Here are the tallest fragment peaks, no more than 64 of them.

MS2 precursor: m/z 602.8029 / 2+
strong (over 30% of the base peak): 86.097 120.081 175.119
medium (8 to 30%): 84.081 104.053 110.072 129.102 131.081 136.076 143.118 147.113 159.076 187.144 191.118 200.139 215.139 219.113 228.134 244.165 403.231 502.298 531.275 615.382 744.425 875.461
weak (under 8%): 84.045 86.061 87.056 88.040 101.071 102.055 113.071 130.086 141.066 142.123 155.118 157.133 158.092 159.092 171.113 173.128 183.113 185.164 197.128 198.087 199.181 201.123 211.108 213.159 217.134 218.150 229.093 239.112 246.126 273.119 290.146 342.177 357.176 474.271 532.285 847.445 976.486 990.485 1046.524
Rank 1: GTGNMELVLDR, probability 99%
Mods: none
Theoretical neutral mass: 1203.5918 Da
Precursor mass error: -0.4 ppm
Explained intensity: 43%
Cleavages seen: 8 of 10
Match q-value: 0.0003
Measured neutral mass: 1203.591 Da
Order not shown by the fragments: G1-T2, G3-N4
Fragment annotation: 175.119 (y1+); 290.146 (y2+); 403.231 (y3+); 502.298 (y4+); 615.382 (y5+); 744.425 (y6+); 875.461 (y7+); 1046.524 (y9+); 159.076 (b2+); 158.092 (y1-NH3+); 273.119 (y2-NH3+); 141.066 (b2-H2O+); 198.087 (b3-H2O+); 131.081 (a2+); 84.045 (imm E-H2O); 86.097 (imm L/I); 87.056 (imm N); 88.040 (imm D); 102.055 (imm E); 104.053 (imm M)

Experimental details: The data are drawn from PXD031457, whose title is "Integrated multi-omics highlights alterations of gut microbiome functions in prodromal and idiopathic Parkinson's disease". Sample conditions: organism: human gut metagenome; material: feces. Enzyme: trypsin. Which instrument? Q Exactive HF.